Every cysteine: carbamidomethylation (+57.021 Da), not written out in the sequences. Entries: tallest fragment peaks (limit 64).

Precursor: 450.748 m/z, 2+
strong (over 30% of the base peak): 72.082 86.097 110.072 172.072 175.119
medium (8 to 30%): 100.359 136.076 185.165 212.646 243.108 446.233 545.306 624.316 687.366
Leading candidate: GNALVEAAR (confidence 99%)
Modified residues: none | Formula: C37H65N13O13 | Theoretical neutral mass: 899.4825 Da | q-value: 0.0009 | Neutral mass: 899.481 Da
Peaks accounted for:
72.08 → imm. V
86.10 → imm. L/I
172.07 → b2+
175.12 → y1+
243.11 → b3+
446.23 → y4+
545.31 → y5+

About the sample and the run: The sample is from Microbacterium sp. enzyme=trypsin. For these measurements the instrument was Q Exactive HF.